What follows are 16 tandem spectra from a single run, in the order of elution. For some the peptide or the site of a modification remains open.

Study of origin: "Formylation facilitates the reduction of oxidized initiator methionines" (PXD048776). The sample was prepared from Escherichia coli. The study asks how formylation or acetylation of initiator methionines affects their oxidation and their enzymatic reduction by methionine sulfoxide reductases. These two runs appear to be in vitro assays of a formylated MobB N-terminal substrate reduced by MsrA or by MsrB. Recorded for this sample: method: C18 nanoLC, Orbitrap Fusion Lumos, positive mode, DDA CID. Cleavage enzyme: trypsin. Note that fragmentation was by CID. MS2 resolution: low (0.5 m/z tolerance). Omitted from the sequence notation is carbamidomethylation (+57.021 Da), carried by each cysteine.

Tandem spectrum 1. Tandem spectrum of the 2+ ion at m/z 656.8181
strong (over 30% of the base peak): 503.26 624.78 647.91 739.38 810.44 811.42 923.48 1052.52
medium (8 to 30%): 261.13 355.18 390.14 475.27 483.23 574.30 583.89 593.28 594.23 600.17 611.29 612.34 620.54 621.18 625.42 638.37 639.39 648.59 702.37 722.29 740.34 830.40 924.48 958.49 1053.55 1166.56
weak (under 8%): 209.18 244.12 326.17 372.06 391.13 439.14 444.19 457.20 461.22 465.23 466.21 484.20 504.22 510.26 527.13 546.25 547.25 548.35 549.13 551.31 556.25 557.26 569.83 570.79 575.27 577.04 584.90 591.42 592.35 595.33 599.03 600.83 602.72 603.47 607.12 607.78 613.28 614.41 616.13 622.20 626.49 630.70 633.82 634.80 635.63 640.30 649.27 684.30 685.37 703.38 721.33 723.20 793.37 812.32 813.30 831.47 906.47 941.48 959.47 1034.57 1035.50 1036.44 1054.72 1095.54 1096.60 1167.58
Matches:
- LM(+15.99)EIAQQQHAQ (prob. 99%)
Matched intensity: 68%
From protein: Chaperone protein DnaK (dnaK, P0A6Z0)
Position in protein: 598-608
Species: Escherichia coli
What each peak is: 261.13: b2, 355.18: y3, 390.14: b3, 391.13: b3+i, 465.23: y4-18, 475.27: a4, 483.23: y4, 484.20: y4+i, 503.26: b4, 504.22: b4+i, 546.25: a5, 556.25: b5-18, 557.26: b5-18+i, 574.30: b5, 575.27: b5+i, 583.89: b10^2, 593.28: y5-18, 594.23: y5-17, 595.33: y5-17+i, 611.29: y5, 647.91: p-18^2, 684.30: b6-18, 685.37: b6-17, 702.37: b6, 703.38: b6+i, 722.29: y6-17, 723.20: y6-17+i, 739.38: y6, 740.34: y6+i, 793.37: y7-17, 810.44: y7, 811.42: y7+i, 813.30: b7-17, 830.40: b7, 831.47: b7+i, 906.47: y8-17, 923.48: y8, 924.48: y8+i, 941.48: b8-17, 958.49: b8, 959.47: b8+i, 1034.57: y9-18, 1052.52: y9, 1053.55: y9+i, 1095.54: b9, 1096.60: b9+i, 1166.56: b10, 1167.58: b10+i

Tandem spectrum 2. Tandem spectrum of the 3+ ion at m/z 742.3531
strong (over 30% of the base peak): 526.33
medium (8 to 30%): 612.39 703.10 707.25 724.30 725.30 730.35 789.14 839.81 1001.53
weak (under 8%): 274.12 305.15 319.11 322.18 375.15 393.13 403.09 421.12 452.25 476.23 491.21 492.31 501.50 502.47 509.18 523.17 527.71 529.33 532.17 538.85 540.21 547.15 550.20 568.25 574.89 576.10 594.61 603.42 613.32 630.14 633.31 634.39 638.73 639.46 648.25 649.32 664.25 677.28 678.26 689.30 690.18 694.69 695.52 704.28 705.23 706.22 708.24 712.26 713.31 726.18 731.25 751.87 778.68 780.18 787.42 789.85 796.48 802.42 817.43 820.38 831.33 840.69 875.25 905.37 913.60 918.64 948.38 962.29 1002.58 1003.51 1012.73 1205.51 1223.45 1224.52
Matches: none found

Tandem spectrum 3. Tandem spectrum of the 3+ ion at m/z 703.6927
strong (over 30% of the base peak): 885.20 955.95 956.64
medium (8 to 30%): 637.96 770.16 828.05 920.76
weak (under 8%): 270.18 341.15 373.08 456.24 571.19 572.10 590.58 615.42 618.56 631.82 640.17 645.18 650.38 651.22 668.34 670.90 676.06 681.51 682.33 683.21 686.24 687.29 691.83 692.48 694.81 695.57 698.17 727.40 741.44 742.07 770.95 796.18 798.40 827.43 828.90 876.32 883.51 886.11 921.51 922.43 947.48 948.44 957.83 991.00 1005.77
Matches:
- VVAADDGVM(+15.99)PQTIEAIQHAK (prob. 99%)
Matched intensity: 48%
From protein: Translation initiation factor IF-2 (infB, P0A706)
Position in protein: 468-487
Species: Escherichia coli
What each peak is: 270.18: b3, 456.24: b5, 571.19: b6, 572.10: b6+i, 618.56: y11^2, 637.96: y18^3, 691.83: y12^2, 741.44: y13^2, 770.16: y14^2, 827.43: y15^2, 885.20: y16^2, 920.76: y17^2, 955.95: y18^2

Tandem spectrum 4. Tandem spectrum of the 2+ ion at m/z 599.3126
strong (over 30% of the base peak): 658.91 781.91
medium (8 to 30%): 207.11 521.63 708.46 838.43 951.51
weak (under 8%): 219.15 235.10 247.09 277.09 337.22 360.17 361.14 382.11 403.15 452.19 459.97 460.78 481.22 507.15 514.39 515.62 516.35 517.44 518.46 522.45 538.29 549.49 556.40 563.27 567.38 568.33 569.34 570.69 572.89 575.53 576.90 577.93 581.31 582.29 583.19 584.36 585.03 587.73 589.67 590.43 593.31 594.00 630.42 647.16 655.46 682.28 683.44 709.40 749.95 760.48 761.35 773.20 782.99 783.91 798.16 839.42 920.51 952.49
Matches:
- M(+15.99)VIGVTEGFTK (prob. 99%)
Matched intensity: 24%
From protein: Large ribosomal subunit protein uL6 (rplF, P0AG57)
Position in protein: 75-85
Species: Escherichia coli
What each peak is: 219.15: a2, 247.09: b2, 360.17: b3, 361.14: b3+i, 516.35: b5, 517.44: b5+i, 581.31: y5, 582.29: y5+i, 590.43: p-18^2, 682.28: y6, 683.44: y6+i, 838.43: y8, 839.42: y8+i, 951.51: y9, 952.49: y9+i

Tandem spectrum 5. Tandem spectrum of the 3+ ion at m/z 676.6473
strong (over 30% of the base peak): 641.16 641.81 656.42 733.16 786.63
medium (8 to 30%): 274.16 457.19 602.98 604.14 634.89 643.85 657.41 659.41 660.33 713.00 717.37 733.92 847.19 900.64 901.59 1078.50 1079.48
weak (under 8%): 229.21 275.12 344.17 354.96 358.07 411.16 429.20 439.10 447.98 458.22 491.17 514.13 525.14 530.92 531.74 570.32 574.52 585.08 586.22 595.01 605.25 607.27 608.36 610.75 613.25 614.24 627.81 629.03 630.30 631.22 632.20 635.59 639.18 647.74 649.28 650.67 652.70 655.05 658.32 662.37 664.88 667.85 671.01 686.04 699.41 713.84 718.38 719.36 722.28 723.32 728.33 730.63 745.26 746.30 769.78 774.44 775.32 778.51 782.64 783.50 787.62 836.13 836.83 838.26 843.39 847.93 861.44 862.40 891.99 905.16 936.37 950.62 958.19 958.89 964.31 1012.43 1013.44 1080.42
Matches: unidentified

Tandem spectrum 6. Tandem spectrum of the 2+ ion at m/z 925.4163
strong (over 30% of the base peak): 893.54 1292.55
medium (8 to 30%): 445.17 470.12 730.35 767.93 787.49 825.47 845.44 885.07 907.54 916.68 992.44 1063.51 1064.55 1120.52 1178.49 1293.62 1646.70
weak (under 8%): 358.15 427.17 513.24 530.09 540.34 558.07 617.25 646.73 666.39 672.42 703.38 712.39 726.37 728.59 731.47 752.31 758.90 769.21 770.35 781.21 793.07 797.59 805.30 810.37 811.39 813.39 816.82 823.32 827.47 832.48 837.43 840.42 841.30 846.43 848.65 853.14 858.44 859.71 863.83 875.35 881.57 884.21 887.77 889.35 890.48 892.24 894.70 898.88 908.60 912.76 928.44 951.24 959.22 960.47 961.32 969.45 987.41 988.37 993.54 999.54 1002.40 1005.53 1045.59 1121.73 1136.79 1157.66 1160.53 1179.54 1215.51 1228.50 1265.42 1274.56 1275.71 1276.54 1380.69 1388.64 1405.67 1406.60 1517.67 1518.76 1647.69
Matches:
- SLDEINDAFDLM(+15.99)HEGK (prob. 99%)
Matched intensity: 52%
From protein: S-(hydroxymethyl)glutathione dehydrogenase (frmA, Q8X5J4)
Position in protein: 346-361
Species: Escherichia coli
What each peak is: 427.17: b4-18, 445.17: b4, 470.12: y4, 540.34: b5-18, 617.25: y5, 672.42: b6, 712.39: y6-18, 730.35: y6, 731.47: y6+i, 767.93: y13^2, 787.49: b7, 825.47: y14^2, 840.42: b8-18, 841.30: b8-17, 845.44: y7, 846.43: y7+i, 858.44: b8, 916.68: p-18^2, 987.41: b9-18, 992.44: y8, 993.54: y8+i, 1005.53: b9, 1063.51: y9, 1064.55: y9+i, 1120.52: b10, 1160.53: y10-18, 1178.49: y10, 1179.54: y10+i, 1215.51: b11-18, 1274.56: y11-18, 1275.71: y11-18+i, 1292.55: y11, 1293.62: y11+i, 1380.69: b12, 1388.64: y12-17, 1405.67: y12, 1406.60: y12+i, 1646.70: b14, 1647.69: b14+i

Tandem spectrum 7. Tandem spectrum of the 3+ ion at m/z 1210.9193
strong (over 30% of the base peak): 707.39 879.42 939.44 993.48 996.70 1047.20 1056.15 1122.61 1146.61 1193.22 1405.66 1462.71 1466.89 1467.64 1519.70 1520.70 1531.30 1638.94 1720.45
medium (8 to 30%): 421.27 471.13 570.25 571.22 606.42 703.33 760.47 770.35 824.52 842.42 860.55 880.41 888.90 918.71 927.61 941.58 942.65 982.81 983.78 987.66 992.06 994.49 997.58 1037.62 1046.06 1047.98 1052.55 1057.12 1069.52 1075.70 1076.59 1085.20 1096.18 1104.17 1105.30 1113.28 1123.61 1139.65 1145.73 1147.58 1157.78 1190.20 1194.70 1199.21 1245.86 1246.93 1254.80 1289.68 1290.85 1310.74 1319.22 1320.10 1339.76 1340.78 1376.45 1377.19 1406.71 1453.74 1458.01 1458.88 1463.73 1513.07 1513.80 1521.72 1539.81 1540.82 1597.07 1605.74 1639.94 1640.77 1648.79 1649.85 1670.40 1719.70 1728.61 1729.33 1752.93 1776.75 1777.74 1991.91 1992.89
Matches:
- GWQVVKPGTVATDTVVNTGAEGGPDAENGDTGQFVR via the M+1 peak (prob. 85%)
- GWQVVKPGTVATDTVVN(+0.98)TGAEGGPDAENGDTGQFVR (prob. 5%)
Either deamidation, or the instrument picked a heavier isotope.
Matched intensity: 64%
From protein: Antigen 43 (flu, P39180)
Position in protein: 173-208
Species: Escherichia coli
What each peak is, taking the likeliest candidate: 421.27: y3, 570.25: b5, 571.22: b5+i, 606.42: y5, 703.33: y13^2, 707.39: y6, 760.47: y15^2, 770.35: b15^2, 824.52: a8, 860.55: y17^2, 879.42: y8, 880.41: y8+i, 888.90: y18^2, 918.71: b18-18^2, 927.61: b18^2, 939.44: y19^2, 993.48: y9, 994.49: y9+i, 996.70: y20^2, 1046.06: y21^2, 1047.20: b21-18^2, 1052.55: b10, 1056.15: b21^2, 1075.70: b22-18^2, 1104.17: b23-18^2, 1113.28: b23^2, 1122.61: y10, 1194.70: y24-18^2, 1254.80: b26^2, 1289.68: y26^2, 1319.22: b27^2, 1339.76: b13, 1340.78: b13+i, 1376.45: b28^2, 1405.66: y13, 1406.71: y13+i, 1462.71: y14, 1463.73: y14+i, 1466.89: y30^2, 1519.70: y15, 1520.70: y15+i, 1539.81: b15, 1540.82: b15+i, 1605.74: b33^2, 1638.94: b16, 1639.94: b16+i, 1648.79: y16, 1649.85: y16+i, 1719.70: y17, 1728.61: b35^2, 1752.93: b17, 1776.75: y18, 1777.74: y18+i, 1991.91: y20, 1992.89: y20+i

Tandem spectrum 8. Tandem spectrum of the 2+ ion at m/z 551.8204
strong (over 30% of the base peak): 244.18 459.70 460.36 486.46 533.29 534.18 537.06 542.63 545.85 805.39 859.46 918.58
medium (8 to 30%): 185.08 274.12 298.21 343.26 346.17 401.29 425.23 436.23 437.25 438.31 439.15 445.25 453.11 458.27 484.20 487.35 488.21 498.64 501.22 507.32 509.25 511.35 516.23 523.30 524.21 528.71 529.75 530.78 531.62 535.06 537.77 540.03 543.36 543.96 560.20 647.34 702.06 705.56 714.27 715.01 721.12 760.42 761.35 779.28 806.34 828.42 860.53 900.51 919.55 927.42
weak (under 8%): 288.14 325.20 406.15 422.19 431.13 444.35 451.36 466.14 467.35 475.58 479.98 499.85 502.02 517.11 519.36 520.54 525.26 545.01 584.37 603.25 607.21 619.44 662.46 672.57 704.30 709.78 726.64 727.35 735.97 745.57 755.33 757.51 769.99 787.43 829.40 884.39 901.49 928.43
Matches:
- AILWM(+31.99)IVPK (prob. 85%)
Matched intensity: 32%
From protein: DNA-directed RNA polymerase subunit beta' (rpoC, P0A8T8)
Position in protein: 577-585
Species: Escherichia coli
What each peak is: 185.08: b2, 244.18: y2, 298.21: b3, 325.20: y3-18, 343.26: y3, 459.70: y7^2, 542.63: p-18^2, 647.34: b5, 760.42: b6, 761.35: b6+i, 787.43: y6-18, 805.39: y6, 806.34: y6+i, 859.46: b7, 860.53: b7+i, 918.58: y7, 919.55: y7+i

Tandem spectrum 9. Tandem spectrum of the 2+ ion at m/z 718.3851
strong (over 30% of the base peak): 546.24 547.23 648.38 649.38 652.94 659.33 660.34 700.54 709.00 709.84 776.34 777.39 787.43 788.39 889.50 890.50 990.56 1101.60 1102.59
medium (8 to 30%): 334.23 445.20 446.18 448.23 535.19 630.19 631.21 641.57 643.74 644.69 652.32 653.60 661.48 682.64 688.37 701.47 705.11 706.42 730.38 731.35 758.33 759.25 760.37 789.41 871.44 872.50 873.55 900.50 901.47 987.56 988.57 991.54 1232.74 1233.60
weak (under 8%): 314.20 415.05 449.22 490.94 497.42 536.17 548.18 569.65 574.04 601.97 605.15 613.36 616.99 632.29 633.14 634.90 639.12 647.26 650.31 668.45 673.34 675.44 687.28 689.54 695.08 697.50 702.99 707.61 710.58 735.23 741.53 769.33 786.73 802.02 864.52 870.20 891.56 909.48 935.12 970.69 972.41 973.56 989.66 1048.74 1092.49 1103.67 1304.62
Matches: not identified

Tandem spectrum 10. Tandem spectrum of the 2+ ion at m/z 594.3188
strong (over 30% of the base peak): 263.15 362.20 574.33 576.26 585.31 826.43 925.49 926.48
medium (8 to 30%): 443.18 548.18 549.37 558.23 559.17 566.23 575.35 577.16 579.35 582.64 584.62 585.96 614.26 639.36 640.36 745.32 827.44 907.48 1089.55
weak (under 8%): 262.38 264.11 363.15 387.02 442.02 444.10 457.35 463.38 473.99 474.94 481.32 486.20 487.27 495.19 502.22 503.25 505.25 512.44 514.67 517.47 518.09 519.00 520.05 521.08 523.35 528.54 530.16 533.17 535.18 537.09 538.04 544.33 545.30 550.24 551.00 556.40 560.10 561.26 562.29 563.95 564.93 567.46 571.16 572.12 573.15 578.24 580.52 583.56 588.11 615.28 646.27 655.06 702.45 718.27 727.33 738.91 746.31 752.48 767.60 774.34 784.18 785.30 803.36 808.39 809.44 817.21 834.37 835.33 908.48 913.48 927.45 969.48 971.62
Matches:
- DTPATQLVVPF (prob. 99%)
Matched intensity: 49%
From protein: Phospho-N-acetylmuramoyl-pentapeptide-transferase (mraY, P64258)
Position in protein: 154-164
Species: Escherichia coli
What each peak is: 263.15: y2, 362.20: y3, 363.15: y3+i, 443.18: y4-18, 444.10: y4-18+i, 486.20: b5, 574.33: y5, 575.35: y5+i, 585.31: p-18^2, 614.26: b6, 615.28: b6+i, 702.45: y6, 727.33: b7, 803.36: y7, 808.39: b8-18, 826.43: b8, 827.44: b8+i, 907.48: b9-18, 925.49: b9, 926.48: b9+i, 971.62: y9

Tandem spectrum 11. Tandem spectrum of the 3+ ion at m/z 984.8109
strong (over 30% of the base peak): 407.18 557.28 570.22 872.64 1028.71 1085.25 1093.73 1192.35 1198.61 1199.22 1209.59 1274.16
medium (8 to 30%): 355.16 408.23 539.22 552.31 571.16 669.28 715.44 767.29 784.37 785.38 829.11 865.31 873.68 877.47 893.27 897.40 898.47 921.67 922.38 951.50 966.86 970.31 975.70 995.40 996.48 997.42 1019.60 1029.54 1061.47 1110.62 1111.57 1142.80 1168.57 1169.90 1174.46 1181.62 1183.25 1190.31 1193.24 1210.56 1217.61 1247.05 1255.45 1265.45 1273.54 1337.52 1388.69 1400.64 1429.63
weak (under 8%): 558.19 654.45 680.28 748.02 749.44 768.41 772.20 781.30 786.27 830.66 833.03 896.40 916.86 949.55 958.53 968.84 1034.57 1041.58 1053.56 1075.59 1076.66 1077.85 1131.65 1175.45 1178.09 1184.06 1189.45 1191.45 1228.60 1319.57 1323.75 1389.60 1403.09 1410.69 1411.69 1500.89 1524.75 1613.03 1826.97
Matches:
- EDAGALPIEVDVSNLNM(+15.99)GDVIDVYPYK (prob. 99%)
Matched intensity: 60%
From protein: Aconitate hydratase B (acnB, P36683)
Position in protein: 287-313
Species: Escherichia coli
What each peak is: 355.16: b4-18, 407.18: y3, 408.23: y3+i, 539.22: b6-18, 552.31: y4-18, 557.28: b6, 558.19: b6+i, 570.22: y4, 571.16: y4+i, 669.28: y5, 715.44: y12^2, 767.29: b8 or y6-17, 784.37: y6, 785.38: y6+i, 829.11: y14^2, 872.64: y15^2, 893.27: b17^2, 896.40: b9, 897.40: y7, 898.47: y7+i, 922.38: y16^2, 995.40: b10, 996.48: y8, 997.42: y8+i, 1019.60: b20-18^2, 1028.71: b20^2 or y18^2, 1085.25: b21^2, 1093.73: y19^2, 1110.62: b11, 1142.80: b22^2, 1168.57: y10, 1183.25: b23-18^2, 1192.35: b23^2, 1198.61: y21^2, 1209.59: b12, 1210.56: b12+i, 1255.45: y22^2, 1273.54: b24^2, 1319.57: y24^2, 1410.69: b14, 1429.63: y12, 1524.75: y13-18

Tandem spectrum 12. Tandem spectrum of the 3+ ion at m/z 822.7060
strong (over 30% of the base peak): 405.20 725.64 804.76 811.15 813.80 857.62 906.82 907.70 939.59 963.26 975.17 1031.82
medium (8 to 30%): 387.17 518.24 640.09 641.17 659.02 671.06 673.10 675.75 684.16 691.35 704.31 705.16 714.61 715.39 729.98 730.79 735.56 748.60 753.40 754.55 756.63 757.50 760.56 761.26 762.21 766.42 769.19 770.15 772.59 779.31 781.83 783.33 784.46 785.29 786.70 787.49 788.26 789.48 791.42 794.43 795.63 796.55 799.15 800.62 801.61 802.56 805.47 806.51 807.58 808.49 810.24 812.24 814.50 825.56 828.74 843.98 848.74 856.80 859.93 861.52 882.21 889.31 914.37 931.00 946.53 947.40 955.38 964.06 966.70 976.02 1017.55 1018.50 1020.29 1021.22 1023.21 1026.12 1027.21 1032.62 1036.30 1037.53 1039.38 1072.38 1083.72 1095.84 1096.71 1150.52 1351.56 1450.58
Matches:
- VEADDEETFNEAVAELDALEEK (prob. 90%)
Matched intensity: 28%
From protein: Peptide chain release factor 2 (prfB, P66024)
Position in protein: 88-109
Species: Escherichia coli
What each peak is: 387.17: y3-18 or a4, 405.20: y3, 518.24: y4, 659.02: y12^2, 675.75: b12^2, 704.31: y6, 705.16: y6+i, 725.64: b13^2, 788.26: b7, 825.56: b15^2, 882.21: b16^2, 889.31: b8, 939.59: b17^2, 946.53: y8, 975.17: b18^2, 1017.55: y9, 1018.50: y9+i, 1031.82: b19^2, 1036.30: b9, 1150.52: b10

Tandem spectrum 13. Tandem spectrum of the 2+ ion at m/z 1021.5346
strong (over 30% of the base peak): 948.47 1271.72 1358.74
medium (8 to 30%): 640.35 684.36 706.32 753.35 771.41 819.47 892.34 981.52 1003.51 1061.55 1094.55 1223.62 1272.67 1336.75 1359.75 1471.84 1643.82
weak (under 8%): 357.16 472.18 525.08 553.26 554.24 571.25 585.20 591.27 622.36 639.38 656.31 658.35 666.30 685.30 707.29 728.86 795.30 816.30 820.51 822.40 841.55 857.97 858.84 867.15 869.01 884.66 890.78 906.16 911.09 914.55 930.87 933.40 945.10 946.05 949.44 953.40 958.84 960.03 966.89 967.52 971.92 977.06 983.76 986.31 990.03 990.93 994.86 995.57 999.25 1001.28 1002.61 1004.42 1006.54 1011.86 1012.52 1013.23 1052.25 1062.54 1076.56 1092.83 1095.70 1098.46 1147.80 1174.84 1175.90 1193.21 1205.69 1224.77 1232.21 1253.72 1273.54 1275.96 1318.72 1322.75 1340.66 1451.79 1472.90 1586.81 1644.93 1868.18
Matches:
- VDLAGDISPLLELDSDTLR (prob. 99%)
Matched intensity: 70%
From protein: Exodeoxyribonuclease I (sbcB, P04995)
Position in protein: 262-280
Species: Escherichia coli
What each peak is: 553.26: b6-18, 554.24: b6-18+i, 571.25: b6, 591.27: y5, 656.31: a7, 666.30: b7-18, 684.36: b7, 685.30: b7+i, 706.32: y6, 707.29: y6+i, 753.35: b8-18, 771.41: b8, 819.47: y7, 820.51: y7+i, 822.40: y15^2, 857.97: y16^2, 914.55: y17^2, 948.47: y8, 949.44: y8+i, 981.52: b10, 1012.52: p-18^2, 1061.55: y9, 1062.54: y9+i, 1076.56: b11-18, 1094.55: b11, 1095.70: b11+i, 1205.69: b12-18, 1223.62: b12, 1224.77: b12+i, 1253.72: y11-18, 1271.72: y11, 1272.67: y11+i, 1318.72: b13-18, 1336.75: b13, 1340.66: y12-18, 1358.74: y12, 1359.75: y12+i, 1451.79: b14, 1471.84: y13, 1472.90: y13+i, 1586.81: y14, 1643.82: y15, 1644.93: y15+i

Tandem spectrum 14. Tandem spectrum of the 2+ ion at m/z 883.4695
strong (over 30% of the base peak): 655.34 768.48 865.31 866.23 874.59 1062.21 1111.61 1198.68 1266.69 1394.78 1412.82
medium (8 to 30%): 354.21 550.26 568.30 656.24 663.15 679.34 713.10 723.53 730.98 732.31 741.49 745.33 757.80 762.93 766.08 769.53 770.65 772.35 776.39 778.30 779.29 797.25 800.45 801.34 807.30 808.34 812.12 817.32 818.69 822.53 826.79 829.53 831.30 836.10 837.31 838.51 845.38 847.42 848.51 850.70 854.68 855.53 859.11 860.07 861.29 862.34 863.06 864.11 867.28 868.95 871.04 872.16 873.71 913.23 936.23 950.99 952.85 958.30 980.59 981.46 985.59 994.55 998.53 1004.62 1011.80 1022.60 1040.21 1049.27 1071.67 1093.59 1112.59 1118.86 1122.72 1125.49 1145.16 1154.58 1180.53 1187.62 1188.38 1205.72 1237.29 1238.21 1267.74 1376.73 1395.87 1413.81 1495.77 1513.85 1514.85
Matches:
- DGLDVGSQLLLSTLTPH (prob. 99%)
Matched intensity: 36%
From protein: Ribosomal RNA small subunit methyltransferase C (rsmC, Q8X510)
Position in protein: 179-195
Species: Escherichia coli
What each peak is: 354.21: y3, 568.30: y5, 655.34: y6, 656.24: y6+i, 768.48: y7, 769.53: y7+i, 772.35: b8, 874.59: p-18^2, 980.59: b10-18, 994.55: y9, 998.53: b10, 1093.59: b11-18, 1111.61: b11, 1112.59: b11+i, 1122.72: y10, 1198.68: b12, 1266.69: y12, 1267.74: y12+i, 1394.78: b14-18, 1395.87: b14-18+i, 1412.82: b14, 1413.81: b14+i, 1495.77: b15-18, 1513.85: b15, 1514.85: b15+i

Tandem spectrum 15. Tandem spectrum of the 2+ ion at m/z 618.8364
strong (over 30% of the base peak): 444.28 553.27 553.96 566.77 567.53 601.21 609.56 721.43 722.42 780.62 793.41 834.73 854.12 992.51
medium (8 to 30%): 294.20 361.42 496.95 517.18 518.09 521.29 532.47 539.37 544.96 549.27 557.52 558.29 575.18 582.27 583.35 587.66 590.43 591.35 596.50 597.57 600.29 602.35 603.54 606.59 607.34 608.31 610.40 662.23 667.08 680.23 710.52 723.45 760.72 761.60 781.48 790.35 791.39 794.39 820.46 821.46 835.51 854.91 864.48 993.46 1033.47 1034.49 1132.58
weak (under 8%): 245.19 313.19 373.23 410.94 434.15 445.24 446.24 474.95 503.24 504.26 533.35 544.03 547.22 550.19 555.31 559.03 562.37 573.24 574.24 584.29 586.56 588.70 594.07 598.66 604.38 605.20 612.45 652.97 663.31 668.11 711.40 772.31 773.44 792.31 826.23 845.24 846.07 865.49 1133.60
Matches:
- M(+15.99)LGGAYAIAQLL (prob. 85%)
Matched intensity: 20%
From protein: Diaminopropionate ammonia-lyase (ygeX, P66901)
Position in protein: 78-89
Species: Escherichia coli
What each peak is: 245.19: y2, 373.23: y3, 444.28: y4, 445.24: y4+i, 446.24: b5, 539.37: y5-18, 557.52: y5, 591.35: b6-18, 609.56: p-18^2, 662.23: b7-18, 663.31: b7-18+i, 680.23: b7, 793.41: b8, 794.39: b8+i, 864.48: b9, 865.49: b9+i, 992.51: b10, 993.46: b10+i

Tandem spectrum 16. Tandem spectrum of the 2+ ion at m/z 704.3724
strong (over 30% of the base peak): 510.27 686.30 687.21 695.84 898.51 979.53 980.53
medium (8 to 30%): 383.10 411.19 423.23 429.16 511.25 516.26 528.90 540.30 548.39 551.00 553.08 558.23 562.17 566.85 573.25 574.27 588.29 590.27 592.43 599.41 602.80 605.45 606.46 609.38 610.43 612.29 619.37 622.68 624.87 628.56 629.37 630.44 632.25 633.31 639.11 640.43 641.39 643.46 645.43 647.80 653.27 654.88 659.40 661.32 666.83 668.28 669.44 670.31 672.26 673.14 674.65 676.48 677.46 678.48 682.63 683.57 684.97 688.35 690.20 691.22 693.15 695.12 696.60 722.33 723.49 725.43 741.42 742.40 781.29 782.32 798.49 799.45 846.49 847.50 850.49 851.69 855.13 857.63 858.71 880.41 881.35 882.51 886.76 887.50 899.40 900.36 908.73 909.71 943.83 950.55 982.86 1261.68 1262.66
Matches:
- EDAIEQIVSYLK (prob. 99%)
Matched intensity: 28%
From protein: Serine/threonine kinase YeaG (yeaG, P0ACY5)
Position in protein: 82-93
Species: Escherichia coli
What each peak is: 411.19: b4-18, 423.23: y3, 429.16: b4, 510.27: y4, 511.25: y4+i, 540.30: b5-18, 558.23: b5, 609.38: y5, 610.43: y5+i, 668.28: b6-18, 686.30: b6, 695.84: p-18^2, 850.49: y7, 880.41: b8-18, 881.35: b8-18+i, 898.51: b8, 899.40: b8+i, 979.53: y8, 1261.68: b11 or y11-17